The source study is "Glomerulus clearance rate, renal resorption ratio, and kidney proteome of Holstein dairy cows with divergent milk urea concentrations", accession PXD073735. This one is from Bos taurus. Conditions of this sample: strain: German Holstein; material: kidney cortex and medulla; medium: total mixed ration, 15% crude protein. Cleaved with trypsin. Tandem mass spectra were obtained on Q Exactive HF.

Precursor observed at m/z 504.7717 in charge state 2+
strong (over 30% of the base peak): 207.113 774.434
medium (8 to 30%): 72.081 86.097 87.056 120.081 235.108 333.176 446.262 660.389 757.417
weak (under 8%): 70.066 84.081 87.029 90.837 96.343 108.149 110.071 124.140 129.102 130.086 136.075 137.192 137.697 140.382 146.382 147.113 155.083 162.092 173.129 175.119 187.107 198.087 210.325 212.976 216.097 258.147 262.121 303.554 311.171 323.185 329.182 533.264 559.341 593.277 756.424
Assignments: y1 (147.113), y3 (333.176), y4 (446.262), y5 (559.341), y6 (660.389), y7 (774.434), b2 (235.108), y1-18 (129.102), y1-17 (130.086), y2-18 (258.147), y7-18 (756.424), y7-17 (757.417), a2 (207.113), int. NT-18 (198.087), int. NT (216.097), int. FN (262.121), int. NTL-18 (311.171), int. NTL (329.182), immonium K-17 (84.081), immonium L/I (86.097), immonium N (87.056), immonium F (120.081)
Plausible peptides:
* SFNTLLGEK	firm, 99%
Calculated monoisotopic mass: 1007.5288 Da
Explained intensity: 80%
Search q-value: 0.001
Observed mass: 1007.529 Da